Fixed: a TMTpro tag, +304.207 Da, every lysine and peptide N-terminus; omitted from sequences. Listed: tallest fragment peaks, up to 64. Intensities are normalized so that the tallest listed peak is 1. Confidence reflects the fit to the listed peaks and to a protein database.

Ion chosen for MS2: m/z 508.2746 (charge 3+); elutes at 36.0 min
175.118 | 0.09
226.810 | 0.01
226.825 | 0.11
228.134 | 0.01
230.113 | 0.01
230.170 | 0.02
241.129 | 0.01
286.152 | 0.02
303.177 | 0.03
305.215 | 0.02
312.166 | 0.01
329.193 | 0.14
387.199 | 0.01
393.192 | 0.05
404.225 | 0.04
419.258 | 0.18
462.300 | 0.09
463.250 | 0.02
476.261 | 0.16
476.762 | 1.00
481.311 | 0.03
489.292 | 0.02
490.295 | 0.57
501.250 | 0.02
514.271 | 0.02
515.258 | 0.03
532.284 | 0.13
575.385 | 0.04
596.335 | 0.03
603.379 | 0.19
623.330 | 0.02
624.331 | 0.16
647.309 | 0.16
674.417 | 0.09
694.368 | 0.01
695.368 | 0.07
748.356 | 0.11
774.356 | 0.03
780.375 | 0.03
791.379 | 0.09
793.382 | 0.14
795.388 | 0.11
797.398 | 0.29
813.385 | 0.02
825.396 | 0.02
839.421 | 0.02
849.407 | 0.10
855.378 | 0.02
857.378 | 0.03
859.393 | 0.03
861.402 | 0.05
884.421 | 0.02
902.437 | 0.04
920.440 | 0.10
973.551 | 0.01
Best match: NALATTDQTQR
Estimated confidence: 99%
Modifications: only the fixed ones | Elemental formula: C56[13C]7H108N18[15N]2O23 | Monoisotopic mass: 1521.8072 Da | Matched intensity: 42% | Order not shown by the fragments: none
Explained peaks: 175.12 is y(1) | 230.11 is int QT | 286.15 is y(2)-NH3 | 303.18 is y(2) | 305.22 is whole tag | 387.20 is y(3)-NH3 | 404.23 is y(3) | 419.26 is b(1) | 462.30 is a(2) | 490.30 is b(2) | 514.27 is y(4)-H2O | 515.26 is y(4)-NH3 | 532.28 is y(4) | 575.39 is a(3) | 603.38 is b(3) | 647.31 is y(5) | 674.42 is b(4) | 748.36 is y(6) | 849.41 is y(7) | 902.44 is y(8)-H2O | 920.44 is y(8)

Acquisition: Proteolysis: trypsin. Which instrument? Orbitrap Fusion Lumos.